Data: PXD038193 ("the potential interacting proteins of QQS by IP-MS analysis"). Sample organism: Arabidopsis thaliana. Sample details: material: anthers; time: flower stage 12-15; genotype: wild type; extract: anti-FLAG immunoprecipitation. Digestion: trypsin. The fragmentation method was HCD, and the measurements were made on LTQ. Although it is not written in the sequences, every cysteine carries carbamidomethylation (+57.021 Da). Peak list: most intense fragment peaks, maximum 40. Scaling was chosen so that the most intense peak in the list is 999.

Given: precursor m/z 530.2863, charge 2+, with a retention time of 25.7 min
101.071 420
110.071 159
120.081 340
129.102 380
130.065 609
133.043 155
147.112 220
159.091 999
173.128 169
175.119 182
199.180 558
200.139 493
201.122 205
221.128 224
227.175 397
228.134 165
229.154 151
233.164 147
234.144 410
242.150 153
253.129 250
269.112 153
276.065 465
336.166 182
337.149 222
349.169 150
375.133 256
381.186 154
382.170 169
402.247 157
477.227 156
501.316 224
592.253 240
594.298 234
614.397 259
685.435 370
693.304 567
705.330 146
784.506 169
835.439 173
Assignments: 175.119 is y1 +R, 402.247 is y4 +VGA, 501.316 is y5 +V, 614.397 is y6 +L, 685.435 is y7 +A, 784.506 is y8 +V, 276.065 is b2 +CD, 375.133 is b3 +V, 133.043 is a1
Top hit: CDVALVVGAR [high]
Theoretical neutral mass: 1058.5543 Da | Precursor error: +3.6 ppm | Order not fixed by the main ion series: C1-D2, V7-A9